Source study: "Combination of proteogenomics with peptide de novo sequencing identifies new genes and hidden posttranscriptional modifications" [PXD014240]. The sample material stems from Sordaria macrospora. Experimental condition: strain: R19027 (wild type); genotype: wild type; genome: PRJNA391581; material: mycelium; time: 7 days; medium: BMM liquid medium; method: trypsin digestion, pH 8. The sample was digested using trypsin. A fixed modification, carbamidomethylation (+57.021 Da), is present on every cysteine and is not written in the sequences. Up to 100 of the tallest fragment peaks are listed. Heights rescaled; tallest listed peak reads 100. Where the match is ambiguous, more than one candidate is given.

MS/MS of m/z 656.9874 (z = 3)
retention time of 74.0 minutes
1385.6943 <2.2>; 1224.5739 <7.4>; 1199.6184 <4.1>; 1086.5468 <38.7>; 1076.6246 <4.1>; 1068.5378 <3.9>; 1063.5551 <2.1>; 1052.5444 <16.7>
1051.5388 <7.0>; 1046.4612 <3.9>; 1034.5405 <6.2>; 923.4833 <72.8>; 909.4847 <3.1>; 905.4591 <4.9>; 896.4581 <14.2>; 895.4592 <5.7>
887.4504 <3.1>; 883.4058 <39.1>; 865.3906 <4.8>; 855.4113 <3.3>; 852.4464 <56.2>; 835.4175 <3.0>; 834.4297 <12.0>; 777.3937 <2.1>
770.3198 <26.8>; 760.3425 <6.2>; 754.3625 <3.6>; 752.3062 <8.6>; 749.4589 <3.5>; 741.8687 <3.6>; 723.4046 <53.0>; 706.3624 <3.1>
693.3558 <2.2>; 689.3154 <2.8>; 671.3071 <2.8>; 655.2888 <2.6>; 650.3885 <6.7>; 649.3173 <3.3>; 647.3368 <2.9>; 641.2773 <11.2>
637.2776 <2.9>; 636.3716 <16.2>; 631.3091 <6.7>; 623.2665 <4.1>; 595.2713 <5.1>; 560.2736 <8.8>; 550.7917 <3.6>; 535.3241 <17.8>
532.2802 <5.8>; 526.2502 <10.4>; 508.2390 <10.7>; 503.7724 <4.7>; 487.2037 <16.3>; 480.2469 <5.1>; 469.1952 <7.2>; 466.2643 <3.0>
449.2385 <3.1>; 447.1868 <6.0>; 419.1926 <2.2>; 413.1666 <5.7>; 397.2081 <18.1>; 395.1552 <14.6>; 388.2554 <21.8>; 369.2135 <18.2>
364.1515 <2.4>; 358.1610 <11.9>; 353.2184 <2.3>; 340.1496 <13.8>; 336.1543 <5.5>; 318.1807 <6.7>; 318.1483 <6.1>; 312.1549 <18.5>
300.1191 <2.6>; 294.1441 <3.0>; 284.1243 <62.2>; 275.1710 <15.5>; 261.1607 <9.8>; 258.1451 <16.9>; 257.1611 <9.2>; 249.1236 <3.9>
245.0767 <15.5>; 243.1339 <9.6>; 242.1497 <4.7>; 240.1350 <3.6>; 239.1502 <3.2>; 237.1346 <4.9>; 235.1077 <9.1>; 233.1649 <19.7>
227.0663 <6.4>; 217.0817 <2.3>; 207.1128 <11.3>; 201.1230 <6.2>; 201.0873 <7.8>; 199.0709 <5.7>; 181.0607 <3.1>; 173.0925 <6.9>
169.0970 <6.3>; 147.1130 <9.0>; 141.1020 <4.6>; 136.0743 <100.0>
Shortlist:
1. EDIEPADIYAESTFLQK, 0.99
Modifications: none | Chemical formula: C88H133N19O32 | Matched intensity: 72% | Cleavages seen: 15 of 16 | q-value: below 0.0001 | Protein: Amidohydrolase-related domain-containing protein (SMACR_09539, A0A8S9A0V4) | Taxon: Sordaria macrospora | Observed mass: 1967.940 Da
Peak labels:
136.0743 → Y immonium
923.4833 → y8
284.1243 → int(PAD)
852.4464 → y7
723.4046 → y6
883.4058 → b8
1086.5468 → y9
770.3198 → b7
388.2554 → y3
397.2081 → int(PADI)
535.3241 → y4
258.1451 → y2-17
487.2037 → b4
636.3716 → y5
275.1710 → y2
245.0767 → b2
340.1496 → b3-18
834.4297 → y7-18
358.1610 → b3
207.1128 → int(YA-28)
243.1339 → int(IE)
257.1611 → y2-18
235.1077 → int(YA)
147.1130 → y1
560.2736 → int(PADIY)
752.3062 → b7-18
201.0873 → int(AE)
469.1952 → b4-18
173.0925 → int(AE-28)
631.3091 → int(PADIYA)
227.0663 → b2-18
169.0970 → int(PA)
413.1666 → int(EPAD)
336.1543 → int(STF)
865.3906 → b8-18
242.1497 → int(LQ)
141.1020 → int(PA-28)
1068.5378 → y9-18
1046.4612 → b9
249.1236 → int(TF)
649.3173 → y11-17(2+)
855.4113 → a8
449.2385 → int(STFL)
835.4175 → y7-17
637.2776 → b6-18
655.2888 → b6
364.1515 → int(YAE)
217.0817 → a2
1385.6943 → y12
693.3558 → y12(2+)
Looks chimeric with: IFKEEIFGPCVAITAFK (3+, m/z 657.35): b2 261.1607, y4 466.2643, b5 647.3368, y6 650.3885, y7 749.4589, y8 909.4847, y10 1063.5551